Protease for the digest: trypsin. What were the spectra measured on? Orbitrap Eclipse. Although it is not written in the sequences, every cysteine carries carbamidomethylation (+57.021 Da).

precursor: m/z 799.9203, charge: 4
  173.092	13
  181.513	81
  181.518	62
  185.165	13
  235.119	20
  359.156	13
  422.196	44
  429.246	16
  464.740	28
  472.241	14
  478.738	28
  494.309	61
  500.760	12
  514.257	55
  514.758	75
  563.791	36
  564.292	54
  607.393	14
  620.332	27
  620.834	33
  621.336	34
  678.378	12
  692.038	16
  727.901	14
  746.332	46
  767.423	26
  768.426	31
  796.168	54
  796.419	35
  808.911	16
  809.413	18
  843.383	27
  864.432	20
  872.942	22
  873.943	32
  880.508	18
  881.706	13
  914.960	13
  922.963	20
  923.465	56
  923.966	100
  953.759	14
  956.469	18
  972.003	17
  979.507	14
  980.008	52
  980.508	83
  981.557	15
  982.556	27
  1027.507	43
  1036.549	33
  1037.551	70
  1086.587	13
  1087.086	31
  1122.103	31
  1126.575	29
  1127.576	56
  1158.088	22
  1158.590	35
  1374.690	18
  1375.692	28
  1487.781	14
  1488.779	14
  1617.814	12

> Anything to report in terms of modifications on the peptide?
Negative.

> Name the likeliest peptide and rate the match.
1) ATAGKSDDPIAVILTQEIDNYTLCLPHLK (99%)

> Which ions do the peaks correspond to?
y4 494.31, b11++ 514.26, b8 746.33, b9++ 422.20, b11 1027.51, b12++ 563.79, y10-H2O++ iso1 621.34, y10-H2O++ 620.83, b12 1126.58, b10++ 478.74, b9 843.38, b13++ 620.33, y6 767.42, y15++ 922.96, y7 880.51, b10 956.47, b5 429.25, y8 981.56, y16++ 979.51, y5 607.39, LTQE internal 472.24, TQE internal 359.16, b2 173.09